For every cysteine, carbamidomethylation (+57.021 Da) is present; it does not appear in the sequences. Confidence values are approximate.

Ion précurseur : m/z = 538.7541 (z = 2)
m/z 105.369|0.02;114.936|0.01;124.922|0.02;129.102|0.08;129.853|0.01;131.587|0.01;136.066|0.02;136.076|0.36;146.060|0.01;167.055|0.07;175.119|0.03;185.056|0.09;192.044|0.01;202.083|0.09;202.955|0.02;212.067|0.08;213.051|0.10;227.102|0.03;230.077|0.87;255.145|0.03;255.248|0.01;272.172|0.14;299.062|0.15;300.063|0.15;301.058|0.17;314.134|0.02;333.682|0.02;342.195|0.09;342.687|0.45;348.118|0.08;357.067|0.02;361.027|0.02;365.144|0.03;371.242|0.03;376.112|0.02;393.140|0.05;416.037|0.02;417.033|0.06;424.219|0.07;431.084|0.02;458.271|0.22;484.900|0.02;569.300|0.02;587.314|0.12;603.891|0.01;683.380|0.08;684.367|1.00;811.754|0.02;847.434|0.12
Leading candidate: DNYPQ(+0.98)SVPR
Match probability: 0.99
Monoisotopic mass: 1075.4934 Da; Explained intensity: 75%; Bond coverage: 7 of 8; Species: Homo sapiens
Peak labels: 684.367 [y6]; 230.077 [b2]; 342.687 [y6(2+)]; 136.076 [imm. Y]; 458.271 [y4]; 272.172 [y2]; 847.434 [y7]; 587.314 [y5]; 213.051 [b2-NH3]; 202.083 [a2]; 212.067 [b2-H2O]; 424.219 [y7(2+)]; 393.140 [b3]; 255.145 [y2-NH3]; 365.144 [a3]; 175.119 [y1]; 227.102 [internal PQ(+0.98)]; 371.242 [y3]; 333.682 [y6-H2O(2+)]; 569.300 [y5-H2O]; 376.112 [b3-NH3]; 314.134 [internal PQ(+0.98)S]

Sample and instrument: Sample species: Homo sapiens. Protein cleavage by trypsin. Fragmentation mode: HCD.